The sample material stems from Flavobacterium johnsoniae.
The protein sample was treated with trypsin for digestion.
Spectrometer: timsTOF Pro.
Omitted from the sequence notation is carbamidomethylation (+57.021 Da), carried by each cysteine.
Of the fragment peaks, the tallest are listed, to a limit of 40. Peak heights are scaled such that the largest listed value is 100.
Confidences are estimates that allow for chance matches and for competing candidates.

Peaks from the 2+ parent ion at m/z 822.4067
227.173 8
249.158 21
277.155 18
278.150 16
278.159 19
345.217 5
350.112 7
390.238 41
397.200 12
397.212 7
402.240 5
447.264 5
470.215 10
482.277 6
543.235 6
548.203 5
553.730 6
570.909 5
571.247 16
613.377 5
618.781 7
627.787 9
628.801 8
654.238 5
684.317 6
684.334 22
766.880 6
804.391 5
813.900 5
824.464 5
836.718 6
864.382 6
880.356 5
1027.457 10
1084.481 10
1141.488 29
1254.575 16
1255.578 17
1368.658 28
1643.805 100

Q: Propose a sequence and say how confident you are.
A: LYIIGGYTHNDYSK - 0.99

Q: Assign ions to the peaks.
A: 397.21: y(3), 864.38: y(7), 1027.46: y(8), 1084.48: y(9), 1141.49: y(10), 571.25: y(10) 2+, 1254.58: y(11), 627.79: y(11) 2+, 684.33: y(12) 2+, 277.16: b(2), 390.24: b(3), 618.78: y(11)-H2O 2+, 249.16: a(2), 813.90: precursor-NH3 2+, 1643.81: precursor, 1255.58: y(11) isotope

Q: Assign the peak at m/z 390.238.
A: That's b(3) at m/z 390.238, in other words the first 3 residues (LYI), charge 1+.

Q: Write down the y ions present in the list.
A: y3, y7, y8, y9, y10, y11 and y12.

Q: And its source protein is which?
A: Kelch repeat-containing protein (Fjoh_1953, A5FII9), residues 412 to 425.

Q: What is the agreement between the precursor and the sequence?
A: Theory gives m/z 822.4068; the error is then -0.2 ppm.